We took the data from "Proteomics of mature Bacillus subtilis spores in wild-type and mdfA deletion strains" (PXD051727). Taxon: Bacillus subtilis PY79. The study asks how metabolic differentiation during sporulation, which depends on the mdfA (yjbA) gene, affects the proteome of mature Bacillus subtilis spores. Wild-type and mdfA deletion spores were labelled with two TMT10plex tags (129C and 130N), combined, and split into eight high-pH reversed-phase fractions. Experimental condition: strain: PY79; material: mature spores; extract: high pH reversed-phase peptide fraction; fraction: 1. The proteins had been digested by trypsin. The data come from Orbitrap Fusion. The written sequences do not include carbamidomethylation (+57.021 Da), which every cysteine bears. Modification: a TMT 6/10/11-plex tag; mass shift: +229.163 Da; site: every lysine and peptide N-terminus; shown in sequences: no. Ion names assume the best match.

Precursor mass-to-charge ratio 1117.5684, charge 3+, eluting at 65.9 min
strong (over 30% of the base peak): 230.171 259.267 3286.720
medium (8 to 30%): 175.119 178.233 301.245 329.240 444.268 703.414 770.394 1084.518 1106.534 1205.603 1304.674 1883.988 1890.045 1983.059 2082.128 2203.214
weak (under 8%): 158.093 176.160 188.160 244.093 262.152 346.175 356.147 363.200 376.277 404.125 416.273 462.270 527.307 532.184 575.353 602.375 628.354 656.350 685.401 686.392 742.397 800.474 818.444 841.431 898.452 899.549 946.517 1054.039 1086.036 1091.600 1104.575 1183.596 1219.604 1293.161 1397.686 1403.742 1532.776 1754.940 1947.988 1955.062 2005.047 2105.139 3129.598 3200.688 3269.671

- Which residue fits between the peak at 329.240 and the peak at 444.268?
  The interval measures 115.028 and matches aspartate (D), residue mass 115.027.

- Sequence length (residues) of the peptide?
  A total of 26 residues.

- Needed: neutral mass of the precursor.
  3349.683 Da, obtained as 3 × (m/z − 1.00728).

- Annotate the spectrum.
  y1+ +R at 175.119, y2+ +S at 262.152, y3+ +T at 363.200, y4+ +V at 462.270, y5+ +L at 575.353, y6+ +Q at 703.414, y7+ +D at 818.444, y9+ +CQ at 1106.534, y10+ +V at 1205.603, y11+ +V at 1304.674, y12+ +V at 1403.742, y13+ +E at 1532.776, y14+ +K at 1890.045, y17+ +VVD at 2203.214, b1+ +V at 329.240, b2+ +D at 444.268, b14+ at 1947.988, y1-NH3+ at 158.093, y3-NH3+ at 346.175, y6-H2O+ at 685.401, y6-NH3+ at 686.392, b3-CH4SO+ at 527.307, b4-CH4SO+ at 656.350, b5-CH4SO+ at 770.394, b6-CH4SO+ at 841.431, b7-CH4SO+ at 898.452, b9-CH4SO+ at 1084.518, b12-CH4SO+ at 1397.686, b13-CH4SO+ at 1754.940, b14-CH4SO+ at 1883.988, b15-CH4SO+ at 1983.059, b16-CH4SO+ at 2082.128, a1+ at 301.245, a2+ at 416.273, internal GAD at 244.093, internal CQD at 404.125, internal CQDQ at 532.184, whole tag at 230.171

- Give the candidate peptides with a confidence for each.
  VDM[+15.9949]ENAGADVVDKEVVVCQDQLVTSR
Conf.: 0.99
Other contenders: nothing close

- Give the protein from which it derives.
  General stress protein 18 (yfkM, P80876), residues 129 to 154.

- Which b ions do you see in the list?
  b1, b2 and b14.

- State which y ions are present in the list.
  y1, y2, y3, y4, y5, y6, y7, y9, y10, y11, y12, y13, y14 and y17.